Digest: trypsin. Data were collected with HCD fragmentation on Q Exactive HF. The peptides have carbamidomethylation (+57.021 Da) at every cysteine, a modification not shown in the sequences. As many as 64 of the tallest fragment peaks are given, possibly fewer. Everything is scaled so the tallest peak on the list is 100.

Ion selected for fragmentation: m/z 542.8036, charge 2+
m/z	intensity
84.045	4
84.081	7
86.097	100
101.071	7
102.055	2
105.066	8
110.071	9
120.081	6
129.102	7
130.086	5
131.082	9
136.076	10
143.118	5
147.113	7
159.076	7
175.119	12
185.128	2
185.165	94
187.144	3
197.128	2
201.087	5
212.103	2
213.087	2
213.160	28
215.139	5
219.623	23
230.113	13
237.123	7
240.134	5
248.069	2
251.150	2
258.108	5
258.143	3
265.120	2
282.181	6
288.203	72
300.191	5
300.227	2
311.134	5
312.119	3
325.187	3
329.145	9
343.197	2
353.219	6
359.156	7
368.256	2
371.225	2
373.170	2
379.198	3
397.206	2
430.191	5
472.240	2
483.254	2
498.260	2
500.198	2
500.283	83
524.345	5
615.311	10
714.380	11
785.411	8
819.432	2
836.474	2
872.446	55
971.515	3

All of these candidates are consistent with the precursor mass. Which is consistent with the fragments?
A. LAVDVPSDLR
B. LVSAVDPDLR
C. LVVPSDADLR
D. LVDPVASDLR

B, i.e. LVSAVDPDLR.

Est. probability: 99%
Annotation: 86.097 = L/I immonium; 131.082 = internal-SA-CO; 159.076 = internal-SA; 175.119 = y1; 185.165 = a2; 213.087 = internal-DP; 213.160 = b2; 240.134 = internal-VSA-H2O; 258.143 = internal-VSA; 282.181 = b3-H2O; 288.203 = y2; 300.191 = b3; 353.219 = b4-H2O; 371.225 = b4; 373.170 = internal-SAVD; 483.254 = y4-NH3; 500.283 = y4; 615.311 = y5; 714.380 = y6; 785.411 = y7; 872.446 = y8; 971.515 = y9